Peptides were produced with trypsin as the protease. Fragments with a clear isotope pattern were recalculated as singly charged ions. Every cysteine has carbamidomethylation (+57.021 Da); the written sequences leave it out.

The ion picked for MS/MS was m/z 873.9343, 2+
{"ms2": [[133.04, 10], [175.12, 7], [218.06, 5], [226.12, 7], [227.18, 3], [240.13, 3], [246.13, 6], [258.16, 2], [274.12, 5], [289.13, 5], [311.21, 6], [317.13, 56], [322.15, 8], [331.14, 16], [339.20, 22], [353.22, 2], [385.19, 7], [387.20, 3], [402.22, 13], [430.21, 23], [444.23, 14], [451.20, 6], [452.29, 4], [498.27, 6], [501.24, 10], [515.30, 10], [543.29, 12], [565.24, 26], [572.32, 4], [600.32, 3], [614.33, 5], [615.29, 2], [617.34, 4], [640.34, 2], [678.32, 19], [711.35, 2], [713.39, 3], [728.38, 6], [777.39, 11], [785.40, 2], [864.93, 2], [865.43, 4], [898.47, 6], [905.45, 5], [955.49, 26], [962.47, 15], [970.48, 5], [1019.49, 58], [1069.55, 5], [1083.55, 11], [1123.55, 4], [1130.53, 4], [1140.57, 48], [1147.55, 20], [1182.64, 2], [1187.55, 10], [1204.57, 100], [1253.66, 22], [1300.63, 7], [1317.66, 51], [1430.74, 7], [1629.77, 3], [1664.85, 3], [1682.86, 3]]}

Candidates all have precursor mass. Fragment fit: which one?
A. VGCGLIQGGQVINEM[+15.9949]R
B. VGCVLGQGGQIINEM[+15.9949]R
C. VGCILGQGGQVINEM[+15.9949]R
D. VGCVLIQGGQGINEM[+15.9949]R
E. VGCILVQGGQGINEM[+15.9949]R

Candidate C. The number of matched b and y ions is 18 for A, 9 for B, 22 for C, 9 for D and 13 for E.

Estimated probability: 99%
Interpreted peaks:
1204.57: y11
1019.49: y9
317.13: b3
1317.66: y12
1140.57: y11-CH4SO
565.24: y4
955.49: y9-CH4SO
430.21: b4
1253.66: y12-CH4SO
1147.55: y10
678.32: y5
331.14: int(GCI)
962.47: y8
444.23: int(GCIL)
402.22: a4
543.29: b5
777.39: y6
1083.55: y10-CH4SO
133.04: C(cam) immonium
515.30: a5
1187.55: y11-NH3
501.24: y9-H2O++
322.15: y2
175.12: y1
1300.63: y12-NH3
1430.74: y13
728.38: b7
246.13: int(CI-CO)
898.47: y8-CH4SO
451.20: y3
905.45: y7
274.12: int(CI)
1069.55: b11
970.48: b10
218.06: int(GC)
614.33: y5-CH4SO
289.13: a3
865.43: precursor-NH3++
572.32: a6
1130.53: y10-NH3
600.32: b6
713.39: y6-CH4SO
387.20: int(CIL)
1629.77: y15-H2O
227.18: int(IL)
711.35: b7-NH3
1182.64: b12
864.93: precursor-H2O++
785.40: b8
258.16: y2-CH4SO